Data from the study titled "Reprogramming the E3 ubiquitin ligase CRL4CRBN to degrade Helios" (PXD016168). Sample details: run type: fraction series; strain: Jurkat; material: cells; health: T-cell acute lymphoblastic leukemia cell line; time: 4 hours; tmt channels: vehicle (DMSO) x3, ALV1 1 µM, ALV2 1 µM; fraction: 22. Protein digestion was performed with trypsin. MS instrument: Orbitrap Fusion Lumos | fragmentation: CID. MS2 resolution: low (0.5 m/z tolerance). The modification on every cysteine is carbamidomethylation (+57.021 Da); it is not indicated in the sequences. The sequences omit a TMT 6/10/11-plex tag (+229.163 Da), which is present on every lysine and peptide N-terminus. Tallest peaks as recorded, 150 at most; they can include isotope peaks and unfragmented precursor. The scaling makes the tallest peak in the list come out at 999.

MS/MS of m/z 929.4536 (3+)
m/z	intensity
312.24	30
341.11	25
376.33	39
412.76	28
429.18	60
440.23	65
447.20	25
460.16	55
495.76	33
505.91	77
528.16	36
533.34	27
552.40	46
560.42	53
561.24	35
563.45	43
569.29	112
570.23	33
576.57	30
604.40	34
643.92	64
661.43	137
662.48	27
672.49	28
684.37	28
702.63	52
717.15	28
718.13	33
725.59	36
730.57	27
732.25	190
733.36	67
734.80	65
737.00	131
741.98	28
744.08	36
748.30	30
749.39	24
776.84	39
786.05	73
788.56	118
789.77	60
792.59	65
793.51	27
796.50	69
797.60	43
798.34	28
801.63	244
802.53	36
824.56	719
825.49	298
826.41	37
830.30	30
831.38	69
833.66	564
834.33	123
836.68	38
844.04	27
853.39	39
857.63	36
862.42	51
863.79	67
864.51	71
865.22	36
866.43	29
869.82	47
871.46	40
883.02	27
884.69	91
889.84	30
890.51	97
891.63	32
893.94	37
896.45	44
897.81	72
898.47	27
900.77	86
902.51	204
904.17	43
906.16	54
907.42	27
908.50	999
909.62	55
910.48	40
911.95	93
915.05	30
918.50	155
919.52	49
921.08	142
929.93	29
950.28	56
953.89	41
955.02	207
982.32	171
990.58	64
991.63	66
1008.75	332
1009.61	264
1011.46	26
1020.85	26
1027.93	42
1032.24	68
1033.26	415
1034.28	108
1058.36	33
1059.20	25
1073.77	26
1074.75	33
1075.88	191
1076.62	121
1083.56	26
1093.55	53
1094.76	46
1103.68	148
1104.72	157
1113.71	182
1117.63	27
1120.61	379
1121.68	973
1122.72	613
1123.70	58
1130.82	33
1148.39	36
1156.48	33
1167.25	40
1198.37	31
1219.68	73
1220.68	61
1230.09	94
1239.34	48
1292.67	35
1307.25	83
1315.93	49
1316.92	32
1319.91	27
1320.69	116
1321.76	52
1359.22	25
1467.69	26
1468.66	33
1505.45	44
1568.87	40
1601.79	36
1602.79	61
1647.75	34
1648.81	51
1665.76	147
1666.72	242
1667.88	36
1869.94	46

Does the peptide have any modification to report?
Yes. What should be reported: oxidation on M12.

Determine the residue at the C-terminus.
It is arginine (R).

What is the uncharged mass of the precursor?
Take the m/z, subtract 1.00728, multiply what remains by 3, and you get 2785.339 Da.

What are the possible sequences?
VFGAGYPSLPTM(ox)TVSDWYEQHR
Assignment confidence: 99%
Competing matches: none

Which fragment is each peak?
mz,ion
312.24,y_2
440.23,y_3
569.29,y_4
732.25,y_5
918.50,y_6
1033.26,y_7
1120.61,y_8
1219.68,y_9
1320.69,y_10
1467.69,y_11
1568.87,y_12
1665.76,y_13
833.66,y_13++
982.32,y_16++
533.34,b_3
604.40,b_4
661.43,b_5
824.56,b_6
1008.75,b_8
1121.68,b_9
1666.72,b_14
834.33,b_14++
990.58,b_8-H2O
1103.68,b_9-H2O
570.23,y_4 iso1
662.48,b_5 iso1
733.36,y_5 iso1
825.49,b_6 iso1
919.52,y_6 iso1
1009.61,b_8 iso1
1034.28,y_7 iso1
1122.72,b_9 iso1
1220.68,y_9 iso1
1321.76,y_10 iso1
1667.88,b_14 iso1

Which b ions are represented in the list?
b3, b4, b5, b6, b8, b9 and b14.